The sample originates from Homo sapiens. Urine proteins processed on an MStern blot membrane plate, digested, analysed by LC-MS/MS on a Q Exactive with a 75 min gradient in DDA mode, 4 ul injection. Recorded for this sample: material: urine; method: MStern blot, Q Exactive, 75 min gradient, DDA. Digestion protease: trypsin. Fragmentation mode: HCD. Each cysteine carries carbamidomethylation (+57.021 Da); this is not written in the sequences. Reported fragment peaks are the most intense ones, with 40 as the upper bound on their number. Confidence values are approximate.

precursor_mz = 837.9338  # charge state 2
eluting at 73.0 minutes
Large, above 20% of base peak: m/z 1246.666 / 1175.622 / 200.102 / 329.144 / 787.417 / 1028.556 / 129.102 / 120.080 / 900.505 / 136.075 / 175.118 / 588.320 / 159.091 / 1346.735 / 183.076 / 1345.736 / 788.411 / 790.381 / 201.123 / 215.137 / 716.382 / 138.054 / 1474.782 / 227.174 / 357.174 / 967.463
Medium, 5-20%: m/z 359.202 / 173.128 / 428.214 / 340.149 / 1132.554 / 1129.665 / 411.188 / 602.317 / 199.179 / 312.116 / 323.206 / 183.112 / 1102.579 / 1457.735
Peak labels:
y1: 175.118
y4: 588.320
y5: 716.382
y6: 787.417
y7: 900.505
y8: 1028.556
y9: 1175.622
y10: 1246.666
y11: 1345.736
y12: 1474.782
b2: 200.102
b3: 329.144
b4: 428.214
y12-NH3: 1457.735
b2-NH3: 183.076
b3-NH3: 312.116
b4-NH3: 411.188
int QEV: 357.174
immonium F: 120.080
immonium W: 159.091
y11+i: 1346.735
Assignment: AQEVAFQLAQNWIR selected as M+1 (0.90)
PTMs: none | Elemental formula: C76H116N22O21 | Matched intensity: 69% | Protein match: Trehalase (TREH, O43280) | Residues: 487-500 | Order not fixed by the main ion series: A1-Q2, N11-I13